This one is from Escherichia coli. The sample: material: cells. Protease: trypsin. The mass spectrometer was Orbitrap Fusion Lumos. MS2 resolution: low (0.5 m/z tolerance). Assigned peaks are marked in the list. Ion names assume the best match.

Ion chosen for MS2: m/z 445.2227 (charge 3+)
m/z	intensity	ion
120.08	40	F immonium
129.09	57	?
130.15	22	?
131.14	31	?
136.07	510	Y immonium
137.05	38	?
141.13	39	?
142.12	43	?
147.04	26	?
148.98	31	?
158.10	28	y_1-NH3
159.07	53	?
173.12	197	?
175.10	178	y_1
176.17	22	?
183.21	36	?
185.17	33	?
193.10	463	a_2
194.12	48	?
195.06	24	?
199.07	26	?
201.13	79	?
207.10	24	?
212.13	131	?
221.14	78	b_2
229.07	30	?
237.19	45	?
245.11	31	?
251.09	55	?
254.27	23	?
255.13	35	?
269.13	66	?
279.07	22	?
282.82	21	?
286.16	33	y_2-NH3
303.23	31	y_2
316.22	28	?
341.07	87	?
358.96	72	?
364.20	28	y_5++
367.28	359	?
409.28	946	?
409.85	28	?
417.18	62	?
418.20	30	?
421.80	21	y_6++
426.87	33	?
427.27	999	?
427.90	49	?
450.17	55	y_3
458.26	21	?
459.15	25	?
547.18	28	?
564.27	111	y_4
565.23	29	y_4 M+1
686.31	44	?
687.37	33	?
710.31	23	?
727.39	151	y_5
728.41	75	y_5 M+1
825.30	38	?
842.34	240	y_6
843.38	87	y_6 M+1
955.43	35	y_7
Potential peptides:
* GYASLDYNFKR (almost certain)
Modifications: none
Molecular formula: C61H88N16O18
Monoisotopic mass: 1332.6463 Da
Precursor error: +0.0 ppm
Matched intensity: 34%
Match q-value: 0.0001
Taxon: Escherichia coli
Observed mass: 1332.646 Da
Order not shown by the fragments: G1-Y2, A3-S4